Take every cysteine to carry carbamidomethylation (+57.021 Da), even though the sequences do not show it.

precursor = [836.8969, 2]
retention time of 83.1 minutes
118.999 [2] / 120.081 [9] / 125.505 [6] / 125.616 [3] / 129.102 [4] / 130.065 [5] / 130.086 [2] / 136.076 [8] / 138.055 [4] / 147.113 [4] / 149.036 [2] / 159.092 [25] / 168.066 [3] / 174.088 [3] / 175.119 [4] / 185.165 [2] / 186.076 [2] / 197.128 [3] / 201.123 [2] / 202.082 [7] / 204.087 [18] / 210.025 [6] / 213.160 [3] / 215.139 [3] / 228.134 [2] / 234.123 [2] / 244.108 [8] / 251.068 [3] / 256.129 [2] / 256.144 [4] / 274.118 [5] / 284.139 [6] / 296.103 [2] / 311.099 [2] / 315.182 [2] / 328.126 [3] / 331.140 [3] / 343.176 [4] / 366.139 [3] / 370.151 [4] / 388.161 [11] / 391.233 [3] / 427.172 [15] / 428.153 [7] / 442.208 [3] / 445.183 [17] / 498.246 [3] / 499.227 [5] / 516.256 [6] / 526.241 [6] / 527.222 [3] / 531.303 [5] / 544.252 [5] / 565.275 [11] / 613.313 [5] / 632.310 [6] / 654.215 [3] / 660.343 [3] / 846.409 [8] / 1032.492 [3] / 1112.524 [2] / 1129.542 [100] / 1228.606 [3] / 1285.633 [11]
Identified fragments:
- y1 +R, 175.119
- y4 +GWL, 531.303
- y5 +E, 660.343
- y7 +GE, 846.409
- y8 +W, 1032.492
- y9 +P, 1129.542
- y9^2, 565.275
- y10 +V, 1228.606
- y11 +G, 1285.633
- b2 +NS, 202.082
- b3 +W, 388.161
- b4 +G, 445.183
- b5 +V, 544.252
- y9-NH3, 1112.524
- b3-H2O, 370.151
- b4-H2O, 427.172
- b4-NH3, 428.153
- b5-H2O, 526.241
- b5-NH3, 527.222
- a2, 174.088
- a5, 516.256
- int(VP), 197.128
- int(WG), 244.108
- int(PW-CO), 256.144
- int(SW), 274.118
- int(PW), 284.139
- int(SWG), 331.140
- int(WGV), 343.176
- imm W, 159.092
Likeliest peptide: NSWGVPWGEEGWLR [99%]
Formula: C78H105N21O21
Calculated monoisotopic mass: 1671.7794 Da
Error: -0.1 ppm
Matched intensity: 68%
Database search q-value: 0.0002
Measured neutral mass: 1671.779 Da

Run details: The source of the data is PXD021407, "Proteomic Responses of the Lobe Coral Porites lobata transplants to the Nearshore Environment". Organism(s): Porites lobata. Coral host S9 fraction in 6 M urea, centrifuged to remove zooxanthellae; reduced, alkylated, trypsin-digested; nanoLC C18 (5-35% acetonitrile, 90 min) on Q Exactive, top-20 DDA, triplicate injections, QC every 5th injection. Digestion of the proteins employed trypsin. Mass spectrometer Q Exactive, fragmentation HCD.